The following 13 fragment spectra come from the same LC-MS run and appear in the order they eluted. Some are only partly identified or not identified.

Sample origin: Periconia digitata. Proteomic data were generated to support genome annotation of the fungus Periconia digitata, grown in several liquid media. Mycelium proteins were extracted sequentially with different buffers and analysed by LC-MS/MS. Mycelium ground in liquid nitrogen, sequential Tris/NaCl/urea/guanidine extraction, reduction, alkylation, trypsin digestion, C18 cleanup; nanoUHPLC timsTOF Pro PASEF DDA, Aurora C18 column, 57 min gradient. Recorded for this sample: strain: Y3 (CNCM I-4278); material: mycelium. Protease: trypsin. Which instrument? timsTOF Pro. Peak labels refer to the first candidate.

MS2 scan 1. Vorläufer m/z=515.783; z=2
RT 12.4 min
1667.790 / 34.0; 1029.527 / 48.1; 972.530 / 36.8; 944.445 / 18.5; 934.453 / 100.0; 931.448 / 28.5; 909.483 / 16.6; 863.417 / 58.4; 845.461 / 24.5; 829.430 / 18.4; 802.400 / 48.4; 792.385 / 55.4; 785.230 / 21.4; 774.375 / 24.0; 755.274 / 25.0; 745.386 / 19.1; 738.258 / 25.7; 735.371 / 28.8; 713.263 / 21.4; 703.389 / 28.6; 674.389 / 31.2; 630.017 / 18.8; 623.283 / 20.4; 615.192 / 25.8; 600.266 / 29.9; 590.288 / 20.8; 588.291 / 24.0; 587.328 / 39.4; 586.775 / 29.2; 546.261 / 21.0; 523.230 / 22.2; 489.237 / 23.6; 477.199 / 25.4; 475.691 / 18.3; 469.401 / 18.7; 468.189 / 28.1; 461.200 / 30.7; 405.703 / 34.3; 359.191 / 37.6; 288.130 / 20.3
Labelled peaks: no ion series assigned
Likeliest peptide: unassigned
Observed mass: 1029.551 Da

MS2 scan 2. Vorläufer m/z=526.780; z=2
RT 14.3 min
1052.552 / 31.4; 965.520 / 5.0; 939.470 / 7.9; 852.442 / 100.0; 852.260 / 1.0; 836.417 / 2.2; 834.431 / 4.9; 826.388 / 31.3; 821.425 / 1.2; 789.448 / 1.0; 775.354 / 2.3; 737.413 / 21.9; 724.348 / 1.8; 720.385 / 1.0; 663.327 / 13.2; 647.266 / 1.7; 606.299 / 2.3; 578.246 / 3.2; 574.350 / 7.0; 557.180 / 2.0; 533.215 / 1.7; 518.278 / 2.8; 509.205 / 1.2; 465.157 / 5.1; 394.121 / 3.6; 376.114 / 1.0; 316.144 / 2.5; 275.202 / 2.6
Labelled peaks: 275.202 is y2, 574.350 is y5, 737.413 is y6, 852.442 is y7, 965.520 is y8, 316.144 is b3, 720.385 is y6-NH3, 834.431 is y7-H2O, 647.266 is b6-H2O, 1052.552 is p, 394.121 is internal DYD, 465.157 is internal DYDA
Likeliest peptide: SLDYDALKK
How sure: 0.95
Theoretical neutral mass: 1051.5550 Da; Backbone bonds with an ion: 5 of 8; Observed mass: 1051.545 Da

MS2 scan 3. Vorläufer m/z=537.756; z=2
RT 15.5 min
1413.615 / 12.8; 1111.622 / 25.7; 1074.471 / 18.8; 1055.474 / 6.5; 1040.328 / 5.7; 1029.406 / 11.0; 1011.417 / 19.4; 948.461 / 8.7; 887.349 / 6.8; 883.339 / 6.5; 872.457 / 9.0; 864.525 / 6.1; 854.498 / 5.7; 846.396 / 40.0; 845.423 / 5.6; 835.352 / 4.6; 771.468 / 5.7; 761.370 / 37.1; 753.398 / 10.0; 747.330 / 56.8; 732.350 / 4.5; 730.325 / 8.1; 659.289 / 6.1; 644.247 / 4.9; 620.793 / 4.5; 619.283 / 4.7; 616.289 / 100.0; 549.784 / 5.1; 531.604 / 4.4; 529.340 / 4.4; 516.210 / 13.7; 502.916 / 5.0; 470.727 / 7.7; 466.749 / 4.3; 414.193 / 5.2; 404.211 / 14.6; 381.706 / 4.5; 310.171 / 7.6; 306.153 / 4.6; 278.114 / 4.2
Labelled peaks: 404.211 is y4, 616.289 is y6, 747.330 is y7, 846.396 is y8, 310.171 is b3-H2O
Likeliest peptide: EVVMPDAEGK
How sure: 0.90
Theoretical neutral mass: 1073.5063 Da; Backbone bonds with an ion: 4 of 9; Observed mass: 1073.497 Da

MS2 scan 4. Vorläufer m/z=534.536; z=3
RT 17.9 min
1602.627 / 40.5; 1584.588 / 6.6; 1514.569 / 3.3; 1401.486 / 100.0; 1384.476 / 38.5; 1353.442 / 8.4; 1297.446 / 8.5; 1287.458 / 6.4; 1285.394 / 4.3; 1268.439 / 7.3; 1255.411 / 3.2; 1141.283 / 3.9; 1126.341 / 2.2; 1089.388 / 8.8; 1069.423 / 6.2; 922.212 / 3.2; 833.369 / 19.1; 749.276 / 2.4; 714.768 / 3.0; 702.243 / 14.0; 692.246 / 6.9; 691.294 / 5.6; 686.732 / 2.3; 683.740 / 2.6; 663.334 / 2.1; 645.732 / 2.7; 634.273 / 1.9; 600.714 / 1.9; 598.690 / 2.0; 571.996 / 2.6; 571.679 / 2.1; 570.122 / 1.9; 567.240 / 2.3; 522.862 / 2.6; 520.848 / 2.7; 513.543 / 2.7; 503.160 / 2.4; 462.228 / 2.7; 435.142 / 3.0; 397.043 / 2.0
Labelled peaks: no ion series assigned
Likeliest peptide: no peptide assigned
Observed mass: 1600.586 Da

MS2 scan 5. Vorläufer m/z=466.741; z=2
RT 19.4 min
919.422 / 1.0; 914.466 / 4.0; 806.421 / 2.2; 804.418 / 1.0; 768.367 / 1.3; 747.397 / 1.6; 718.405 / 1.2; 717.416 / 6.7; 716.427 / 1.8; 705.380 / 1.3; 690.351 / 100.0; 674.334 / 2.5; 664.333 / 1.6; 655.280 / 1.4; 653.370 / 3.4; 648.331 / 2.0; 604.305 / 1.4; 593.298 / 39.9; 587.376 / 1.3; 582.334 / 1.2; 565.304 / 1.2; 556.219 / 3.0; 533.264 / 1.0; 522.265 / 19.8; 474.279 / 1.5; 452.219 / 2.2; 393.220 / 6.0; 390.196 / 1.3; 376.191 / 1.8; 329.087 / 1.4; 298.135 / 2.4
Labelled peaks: 393.220 is y3, 522.265 is y4, 593.298 is y5, 690.351 is y6, 376.191 is y3-NH3
Likeliest peptide: EIPAEFAR
How sure: 0.70
Observed mass: 931.467 Da

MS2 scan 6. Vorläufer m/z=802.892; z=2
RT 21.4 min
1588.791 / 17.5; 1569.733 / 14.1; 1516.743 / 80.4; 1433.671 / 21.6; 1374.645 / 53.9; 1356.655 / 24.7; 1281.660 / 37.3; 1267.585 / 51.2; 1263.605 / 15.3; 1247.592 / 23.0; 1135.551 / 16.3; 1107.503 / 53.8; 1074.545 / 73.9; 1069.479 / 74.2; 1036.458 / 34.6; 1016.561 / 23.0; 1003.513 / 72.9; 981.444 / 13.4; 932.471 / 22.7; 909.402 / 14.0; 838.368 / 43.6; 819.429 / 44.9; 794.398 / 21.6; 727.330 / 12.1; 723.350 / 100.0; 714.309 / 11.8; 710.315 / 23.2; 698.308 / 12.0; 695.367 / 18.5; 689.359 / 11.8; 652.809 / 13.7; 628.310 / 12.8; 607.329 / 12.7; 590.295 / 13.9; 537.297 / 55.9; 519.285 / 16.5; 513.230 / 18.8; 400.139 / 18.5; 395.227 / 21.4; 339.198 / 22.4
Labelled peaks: 932.471 is y9, 1003.513 is y10, 1074.545 is y11, 400.139 is b4-H2O, 513.230 is b5-H2O, 794.398 is p-NH3++
Likeliest peptide: ESNSIAANTGGVTDLR
How sure: 0.60
Observed mass: 1603.769 Da

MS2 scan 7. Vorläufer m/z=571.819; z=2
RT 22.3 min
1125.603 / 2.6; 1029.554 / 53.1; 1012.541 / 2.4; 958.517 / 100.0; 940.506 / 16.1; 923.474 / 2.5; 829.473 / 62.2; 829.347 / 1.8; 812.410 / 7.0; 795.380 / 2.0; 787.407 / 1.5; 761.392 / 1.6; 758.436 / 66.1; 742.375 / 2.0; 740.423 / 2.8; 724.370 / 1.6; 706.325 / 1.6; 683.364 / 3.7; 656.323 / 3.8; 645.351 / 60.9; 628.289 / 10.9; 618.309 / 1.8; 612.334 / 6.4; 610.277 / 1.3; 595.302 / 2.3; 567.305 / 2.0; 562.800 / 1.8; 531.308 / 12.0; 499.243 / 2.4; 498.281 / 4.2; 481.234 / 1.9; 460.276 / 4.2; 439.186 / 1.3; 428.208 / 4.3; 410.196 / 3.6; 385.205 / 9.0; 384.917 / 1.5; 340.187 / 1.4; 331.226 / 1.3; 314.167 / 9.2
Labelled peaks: 331.226 is y3, 460.276 is y4, 531.308 is y5, 645.351 is y6, 758.436 is y7, 829.473 is y8, 958.517 is y9, 1029.554 is y10, 314.167 is b3, 385.205 is b4, 498.281 is b5, 612.334 is b6, 683.364 is b7, 812.410 is b8, 740.423 is y7-H2O, 940.506 is y9-H2O, 1012.541 is y10-NH3, 595.302 is b6-NH3, 795.380 is b8-NH3, 428.208 is internal EAIN
Likeliest peptide: LAEAINAELAK
How sure: 0.99
Theoretical neutral mass: 1141.6343 Da; Backbone bonds with an ion: 8 of 10; Observed mass: 1141.623 Da

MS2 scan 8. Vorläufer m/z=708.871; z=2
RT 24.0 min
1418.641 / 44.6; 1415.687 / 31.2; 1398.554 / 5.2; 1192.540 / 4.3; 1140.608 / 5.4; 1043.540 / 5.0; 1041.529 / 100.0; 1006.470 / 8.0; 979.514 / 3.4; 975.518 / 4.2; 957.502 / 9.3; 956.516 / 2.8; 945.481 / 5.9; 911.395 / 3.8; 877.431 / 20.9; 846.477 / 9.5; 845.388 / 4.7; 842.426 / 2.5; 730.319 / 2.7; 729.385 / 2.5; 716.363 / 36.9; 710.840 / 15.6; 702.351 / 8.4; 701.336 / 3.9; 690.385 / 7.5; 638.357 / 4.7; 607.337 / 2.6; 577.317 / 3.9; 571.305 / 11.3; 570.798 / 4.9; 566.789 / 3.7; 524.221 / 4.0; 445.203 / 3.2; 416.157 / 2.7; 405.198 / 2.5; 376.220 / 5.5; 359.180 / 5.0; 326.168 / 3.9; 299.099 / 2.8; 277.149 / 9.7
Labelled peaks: 716.363 is y7, 1041.529 is y10, 1140.608 is y11, 570.798 is y11++, 277.149 is b2, 376.220 is b3, 326.168 is internal PVE
Likeliest peptide: YIVPVEPATASNR
How sure: 0.60
Observed mass: 1415.727 Da

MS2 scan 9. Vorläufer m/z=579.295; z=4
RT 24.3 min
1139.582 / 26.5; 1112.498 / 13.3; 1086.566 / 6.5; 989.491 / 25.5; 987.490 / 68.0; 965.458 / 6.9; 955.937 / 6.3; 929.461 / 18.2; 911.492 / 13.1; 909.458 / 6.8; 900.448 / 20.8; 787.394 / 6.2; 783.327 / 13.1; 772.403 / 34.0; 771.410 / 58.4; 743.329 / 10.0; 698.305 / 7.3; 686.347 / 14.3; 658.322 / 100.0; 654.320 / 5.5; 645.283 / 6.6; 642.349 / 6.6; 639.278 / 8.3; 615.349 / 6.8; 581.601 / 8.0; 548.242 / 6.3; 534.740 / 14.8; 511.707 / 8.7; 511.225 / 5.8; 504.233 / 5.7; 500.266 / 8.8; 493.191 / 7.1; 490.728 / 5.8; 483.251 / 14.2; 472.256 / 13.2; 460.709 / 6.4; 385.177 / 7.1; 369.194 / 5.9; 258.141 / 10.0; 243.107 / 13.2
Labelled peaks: no ion series assigned
Likeliest peptide: no confident match
Observed mass: 2313.151 Da

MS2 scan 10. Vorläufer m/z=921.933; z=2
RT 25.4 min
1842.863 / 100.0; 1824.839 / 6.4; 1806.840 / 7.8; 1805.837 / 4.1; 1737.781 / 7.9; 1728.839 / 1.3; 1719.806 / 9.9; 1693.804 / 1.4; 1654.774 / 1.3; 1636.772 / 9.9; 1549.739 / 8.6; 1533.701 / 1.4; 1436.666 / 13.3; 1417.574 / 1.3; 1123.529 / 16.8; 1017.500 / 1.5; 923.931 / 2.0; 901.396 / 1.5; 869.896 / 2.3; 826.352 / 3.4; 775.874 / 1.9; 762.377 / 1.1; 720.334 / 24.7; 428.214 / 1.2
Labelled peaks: no ion series assigned
Likeliest peptide: unidentified
Observed mass: 1841.851 Da

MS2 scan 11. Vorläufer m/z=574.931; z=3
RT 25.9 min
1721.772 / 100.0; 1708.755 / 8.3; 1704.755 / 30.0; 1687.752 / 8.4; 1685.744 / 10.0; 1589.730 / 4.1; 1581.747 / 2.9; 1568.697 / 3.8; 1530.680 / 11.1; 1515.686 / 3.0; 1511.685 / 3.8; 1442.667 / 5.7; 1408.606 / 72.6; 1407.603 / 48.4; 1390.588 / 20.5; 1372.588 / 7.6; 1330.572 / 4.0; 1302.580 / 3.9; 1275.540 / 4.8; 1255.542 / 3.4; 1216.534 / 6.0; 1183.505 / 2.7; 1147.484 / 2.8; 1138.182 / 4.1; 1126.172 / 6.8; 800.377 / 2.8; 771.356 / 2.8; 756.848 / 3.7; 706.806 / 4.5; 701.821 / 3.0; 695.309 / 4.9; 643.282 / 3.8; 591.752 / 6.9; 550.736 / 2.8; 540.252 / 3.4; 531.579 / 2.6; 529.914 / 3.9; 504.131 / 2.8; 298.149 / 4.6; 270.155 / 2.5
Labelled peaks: no ion series assigned
Likeliest peptide: no reliable match
Observed mass: 1721.771 Da

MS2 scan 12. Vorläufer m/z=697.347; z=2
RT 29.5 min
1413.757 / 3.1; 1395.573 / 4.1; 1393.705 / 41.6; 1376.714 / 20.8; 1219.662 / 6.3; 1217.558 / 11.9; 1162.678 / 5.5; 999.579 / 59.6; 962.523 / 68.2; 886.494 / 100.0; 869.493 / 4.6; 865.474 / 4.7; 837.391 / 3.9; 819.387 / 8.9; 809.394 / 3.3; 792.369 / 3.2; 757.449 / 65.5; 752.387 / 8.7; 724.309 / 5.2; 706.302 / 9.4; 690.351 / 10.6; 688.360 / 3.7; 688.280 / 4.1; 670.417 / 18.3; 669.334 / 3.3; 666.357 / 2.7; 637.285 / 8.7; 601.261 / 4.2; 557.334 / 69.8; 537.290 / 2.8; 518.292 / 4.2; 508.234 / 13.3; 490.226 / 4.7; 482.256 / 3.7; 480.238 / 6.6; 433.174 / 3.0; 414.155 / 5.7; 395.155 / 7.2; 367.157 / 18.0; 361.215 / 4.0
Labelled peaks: 518.292 is y4, 752.387 is y6, 865.474 is y7, 962.523 is y8, 537.290 is y9-NH3++, 414.155 is b4-H2O, 688.360 is p-H2O++, 1393.705 is p
Likeliest peptide: SDTQPLSFEITR
How sure: 0.75
Observed mass: 1392.679 Da
Probably co-isolated: SSGYIESLPVSVR (2+, m/z 697.37): 395.155 is b4, 637.285 is b6, 886.494 is y8, 999.579 is y9, 1219.662 is y11

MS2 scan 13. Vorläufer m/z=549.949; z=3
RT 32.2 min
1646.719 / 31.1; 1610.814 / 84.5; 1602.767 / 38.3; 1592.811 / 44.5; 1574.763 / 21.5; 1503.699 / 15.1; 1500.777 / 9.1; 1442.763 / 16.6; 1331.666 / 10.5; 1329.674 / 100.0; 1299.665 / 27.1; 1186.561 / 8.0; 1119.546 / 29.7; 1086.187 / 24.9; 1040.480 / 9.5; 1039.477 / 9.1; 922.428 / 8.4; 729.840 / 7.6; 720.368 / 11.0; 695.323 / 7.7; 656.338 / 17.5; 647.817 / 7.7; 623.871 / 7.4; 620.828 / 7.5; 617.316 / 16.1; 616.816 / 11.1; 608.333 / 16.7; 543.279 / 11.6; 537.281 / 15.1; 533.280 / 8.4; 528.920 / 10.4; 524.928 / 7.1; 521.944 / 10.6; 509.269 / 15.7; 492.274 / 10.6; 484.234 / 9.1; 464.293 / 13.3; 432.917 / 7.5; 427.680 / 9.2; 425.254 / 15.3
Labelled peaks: no ion series assigned
Likeliest peptide: unknown
Observed mass: 1646.825 Da